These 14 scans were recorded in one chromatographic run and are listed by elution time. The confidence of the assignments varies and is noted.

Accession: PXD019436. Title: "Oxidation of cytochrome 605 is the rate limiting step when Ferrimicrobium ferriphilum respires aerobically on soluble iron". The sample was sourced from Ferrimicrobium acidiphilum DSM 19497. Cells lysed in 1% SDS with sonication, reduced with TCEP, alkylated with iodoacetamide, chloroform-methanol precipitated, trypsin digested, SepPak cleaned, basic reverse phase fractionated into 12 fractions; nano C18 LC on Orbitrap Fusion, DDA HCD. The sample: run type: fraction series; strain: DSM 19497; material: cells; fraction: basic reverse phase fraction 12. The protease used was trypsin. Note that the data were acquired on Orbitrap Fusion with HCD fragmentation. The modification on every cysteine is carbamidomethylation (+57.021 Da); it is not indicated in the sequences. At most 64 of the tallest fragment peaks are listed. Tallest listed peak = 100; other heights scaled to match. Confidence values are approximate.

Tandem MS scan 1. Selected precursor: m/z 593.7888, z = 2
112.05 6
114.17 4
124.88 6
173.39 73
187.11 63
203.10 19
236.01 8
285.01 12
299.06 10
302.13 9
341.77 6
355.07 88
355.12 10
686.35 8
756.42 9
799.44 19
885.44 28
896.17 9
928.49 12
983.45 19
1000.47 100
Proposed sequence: SGNELRVEDPA
Conf.: 85%
Explained peaks: y(2) 187.11; y(3) 302.13; y(6) 686.35; y(7) 799.44; b(8) 885.44; b(9)-NH3 983.45; b(9) 1000.47

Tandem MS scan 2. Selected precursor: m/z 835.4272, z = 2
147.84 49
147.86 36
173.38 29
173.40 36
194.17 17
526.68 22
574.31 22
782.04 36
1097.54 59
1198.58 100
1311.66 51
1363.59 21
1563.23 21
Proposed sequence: TGSILTGN[Deamidated]FAM[Oxidation]ATQIK
Conf.: 30%
Could also be: TGSILTGNFAM[Oxidation]ATQ[Deamidated]IK - 25%
The peaks do not settle the modification site.
Explained peaks for the leading candidate: y(10) 1097.54; y(11) 1198.58; y(12) 1311.66

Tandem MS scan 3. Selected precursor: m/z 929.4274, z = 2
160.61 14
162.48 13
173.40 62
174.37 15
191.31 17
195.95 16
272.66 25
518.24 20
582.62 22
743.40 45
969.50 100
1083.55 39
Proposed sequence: VDGADTSENPEPSLAEAR
Conf.: 60%
Explained peaks: y(7) 743.40; y(9) 969.50; y(10) 1083.55

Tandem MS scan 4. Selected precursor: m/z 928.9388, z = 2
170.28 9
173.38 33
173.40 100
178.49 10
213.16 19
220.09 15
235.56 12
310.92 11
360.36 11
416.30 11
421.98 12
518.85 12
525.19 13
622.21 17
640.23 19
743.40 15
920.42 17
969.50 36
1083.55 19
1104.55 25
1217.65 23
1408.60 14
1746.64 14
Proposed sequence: VISLQTYANNIDSM[Oxidation]ASN
Conf.: 90%
Explained peaks: b(2) 213.16; y(2) 220.09; y(5) 525.19; y(6)-H2O 622.21; y(6) 640.23; prec-NH3++ 920.42; b(10) 1104.55; b(11) 1217.65

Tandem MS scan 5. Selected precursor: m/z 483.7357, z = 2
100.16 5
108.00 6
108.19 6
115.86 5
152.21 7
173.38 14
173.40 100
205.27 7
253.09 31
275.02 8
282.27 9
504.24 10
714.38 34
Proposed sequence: DHPLGGGEGK
Conf.: 60%
Explained peaks: b(2) 253.09; y(6) 504.24; y(8) 714.38

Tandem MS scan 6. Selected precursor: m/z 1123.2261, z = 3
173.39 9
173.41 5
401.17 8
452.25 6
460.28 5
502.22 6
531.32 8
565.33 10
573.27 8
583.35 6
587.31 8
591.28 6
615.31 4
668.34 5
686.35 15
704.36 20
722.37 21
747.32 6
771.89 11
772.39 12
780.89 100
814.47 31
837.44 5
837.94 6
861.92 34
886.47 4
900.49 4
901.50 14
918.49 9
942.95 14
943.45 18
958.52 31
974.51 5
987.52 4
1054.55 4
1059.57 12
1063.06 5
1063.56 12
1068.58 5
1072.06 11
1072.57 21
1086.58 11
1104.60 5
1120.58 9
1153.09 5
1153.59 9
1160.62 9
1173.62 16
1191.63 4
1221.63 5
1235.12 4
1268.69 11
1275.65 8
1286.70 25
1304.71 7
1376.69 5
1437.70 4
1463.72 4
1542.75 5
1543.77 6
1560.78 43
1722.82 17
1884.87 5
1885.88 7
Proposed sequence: IWRTFGLKPHM[Oxidation]VESFTVSN[Deamidated]DPEFTEKVR
Conf.: 35%
Explained peaks: y(4) 531.32; y(16)++ 943.45; y(8)-H2O 987.52; y(9) 1120.58; y(16) 1885.88

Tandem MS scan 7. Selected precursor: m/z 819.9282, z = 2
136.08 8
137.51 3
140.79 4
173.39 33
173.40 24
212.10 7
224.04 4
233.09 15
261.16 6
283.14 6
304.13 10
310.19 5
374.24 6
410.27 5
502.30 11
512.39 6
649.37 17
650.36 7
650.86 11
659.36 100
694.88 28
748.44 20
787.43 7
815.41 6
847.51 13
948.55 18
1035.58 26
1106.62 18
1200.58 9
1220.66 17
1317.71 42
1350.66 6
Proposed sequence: YSAPNASTVVFQLNK
Conf.: 99%
Explained peaks: imm(Y) 136.08; internal-PN 212.10; b(2)-H2O 233.09; y(2) 261.16; internal-APN 283.14; b(3)-H2O 304.13; y(3) 374.24; y(4) 502.30; y(5) 649.37; y(12)-H2O++ 650.36; y(12)-NH3++ 650.86; y(12)++ 659.36; y(13)++ 694.88; y(6) 748.44; y(7) 847.51; y(8) 948.55; y(9) 1035.58; y(10) 1106.62; y(11) 1220.66; y(12) 1317.71

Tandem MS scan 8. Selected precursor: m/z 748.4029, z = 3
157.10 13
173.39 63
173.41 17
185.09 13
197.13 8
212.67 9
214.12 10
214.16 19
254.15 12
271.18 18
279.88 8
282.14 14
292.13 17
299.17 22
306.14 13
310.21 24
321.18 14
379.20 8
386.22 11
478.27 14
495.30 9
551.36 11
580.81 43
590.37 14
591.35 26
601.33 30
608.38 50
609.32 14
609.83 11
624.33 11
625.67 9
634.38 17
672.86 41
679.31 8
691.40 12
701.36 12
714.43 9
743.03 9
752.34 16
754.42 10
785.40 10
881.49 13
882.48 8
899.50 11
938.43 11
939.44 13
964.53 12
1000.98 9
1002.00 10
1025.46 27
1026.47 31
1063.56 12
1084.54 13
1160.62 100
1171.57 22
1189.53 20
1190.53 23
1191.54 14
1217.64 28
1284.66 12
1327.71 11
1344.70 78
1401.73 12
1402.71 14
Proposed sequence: unassigned

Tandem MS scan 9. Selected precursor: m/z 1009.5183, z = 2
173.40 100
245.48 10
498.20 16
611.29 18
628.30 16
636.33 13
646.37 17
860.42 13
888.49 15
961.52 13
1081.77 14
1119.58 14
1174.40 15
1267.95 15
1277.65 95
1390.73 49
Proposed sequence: SGANANLIGTSASLN[Deamidated]GVFAPR
Conf.: 85%
Explained peaks: b(6)-NH3 498.20; b(7) 628.30; y(6) 646.37; y(9) 961.52; y(11) 1119.58; y(13) 1277.65; y(14) 1390.73

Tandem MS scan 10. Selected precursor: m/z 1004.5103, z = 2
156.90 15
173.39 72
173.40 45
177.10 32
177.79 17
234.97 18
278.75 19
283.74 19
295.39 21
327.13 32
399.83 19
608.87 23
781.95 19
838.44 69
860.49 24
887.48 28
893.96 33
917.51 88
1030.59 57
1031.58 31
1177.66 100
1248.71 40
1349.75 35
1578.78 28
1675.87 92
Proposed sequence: GFQPNDTAFLGQLQSSGIK
Conf.: 90%
Explained peaks: a(2) 177.10; internal-PND 327.13; y(16)++ 838.44; y(8) 860.49; y(17)-NH3++ 893.96; y(9) 917.51; y(10) 1030.59; y(11) 1177.66; y(12) 1248.71; y(13) 1349.75; y(16) 1675.87

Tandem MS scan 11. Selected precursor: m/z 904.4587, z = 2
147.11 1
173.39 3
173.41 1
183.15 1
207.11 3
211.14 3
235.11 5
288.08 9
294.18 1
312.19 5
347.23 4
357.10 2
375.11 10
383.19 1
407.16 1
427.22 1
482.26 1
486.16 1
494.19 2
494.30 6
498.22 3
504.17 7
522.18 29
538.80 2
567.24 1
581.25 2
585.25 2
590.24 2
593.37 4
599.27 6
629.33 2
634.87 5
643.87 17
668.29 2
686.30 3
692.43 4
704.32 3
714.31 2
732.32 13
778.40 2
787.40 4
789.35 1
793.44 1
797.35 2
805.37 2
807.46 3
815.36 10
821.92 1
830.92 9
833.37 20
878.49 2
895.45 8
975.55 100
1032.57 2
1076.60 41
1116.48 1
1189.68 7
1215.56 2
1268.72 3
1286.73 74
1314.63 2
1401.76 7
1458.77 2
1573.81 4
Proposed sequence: FSN[Deamidated]GDPLTPADVVFSLK
Conf.: 99%
Explained peaks: y(1) 147.11; internal-PL-CO 183.15; a(2) 207.11; internal-PL 211.14; b(2) 235.11; internal-N[Deamidated]GD 288.08; internal-PLT-H2O 294.18; internal-PLT 312.19; y(3) 347.23; internal-SN[Deamidated]GD 375.11; internal-GDPL 383.19; b(4) 407.16; internal-DPLT 427.22; internal-PADVV 482.26; a(5) 494.19; y(4) 494.30; b(5)-H2O 504.17; b(5) 522.18; y(10)++ 538.80; y(5) 593.37; internal-PADVVF 629.33; y(12)-H2O++ 634.87; y(12)++ 643.87; y(6) 692.43; a(7) 704.32; b(7)-H2O 714.31; b(7) 732.32; y(15)-H2O++ 778.40; y(15)++ 787.40; a(8) 805.37; y(7) 807.46; b(8)-H2O 815.36; y(16)-H2O++ 821.92; y(16)++ 830.92; b(8) 833.37; y(8) 878.49; prec-H2O++ 895.45; y(9) 975.55; y(10) 1076.60; b(11) 1116.48; y(11) 1189.68; b(12) 1215.56; y(12)-H2O 1268.72; y(12) 1286.73; b(13) 1314.63; y(13) 1401.76; y(14) 1458.77; y(15) 1573.81

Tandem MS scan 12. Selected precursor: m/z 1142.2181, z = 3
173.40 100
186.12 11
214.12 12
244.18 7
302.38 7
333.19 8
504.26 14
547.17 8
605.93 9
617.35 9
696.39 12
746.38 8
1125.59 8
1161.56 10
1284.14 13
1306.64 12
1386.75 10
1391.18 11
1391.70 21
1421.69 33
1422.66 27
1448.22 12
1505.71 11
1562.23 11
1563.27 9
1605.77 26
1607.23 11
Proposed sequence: NVSNDLSQFRPLTTNDTVN[Deamidated]GQDLFELGNWK isolated at M+1
Conf.: 80%
Explained peaks: a(2) 186.12; b(2) 214.12; y(2) 333.19; y(4) 504.26; y(5) 617.35; y(6) 746.38; b(10) 1161.56; y(11) 1306.64; y(24)++ 1391.18; y(12) 1421.69; y(28)++ 1605.77

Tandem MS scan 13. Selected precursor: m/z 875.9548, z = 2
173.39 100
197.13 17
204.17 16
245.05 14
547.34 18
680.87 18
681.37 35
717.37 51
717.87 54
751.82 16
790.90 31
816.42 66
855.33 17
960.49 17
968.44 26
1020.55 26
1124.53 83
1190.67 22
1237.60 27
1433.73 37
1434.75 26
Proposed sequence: GIFPVIGVIDESGYQ[Deamidated]R
Conf.: 75%
Explained peaks: y(13)++ 717.37; y(13)++ iso1 717.87; y(14)++ 790.90; y(7) 855.33; y(8) 968.44; y(10) 1124.53; y(11) 1237.60; y(13) 1433.73

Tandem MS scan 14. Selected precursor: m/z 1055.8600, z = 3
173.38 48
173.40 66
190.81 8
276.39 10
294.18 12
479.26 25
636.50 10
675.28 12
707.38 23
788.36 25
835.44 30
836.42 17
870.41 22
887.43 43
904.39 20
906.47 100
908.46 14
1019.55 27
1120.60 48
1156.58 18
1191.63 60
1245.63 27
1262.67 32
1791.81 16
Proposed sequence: MNVSN[Deamidated]GALVSSLASDDLDLAATLAQEVNAFK
Conf.: 70%
Could also be: MN[Deamidated]VSNGALVSSLASDDLDLAATLAQEVNAFK - 15%
The peaks do not settle the modification site.
Explained peaks for the leading candidate: y(2) 294.18; y(4) 479.26; b(7) 675.28; y(6) 707.38; b(8) 788.36; y(7) 835.44; b(9)-NH3 870.41; b(9) 887.43; y(8) 906.47; y(17)-H2O++ 908.46; y(9) 1019.55; y(10) 1120.60; b(12)-H2O 1156.58; y(11) 1191.63; b(13) 1245.63; y(12) 1262.67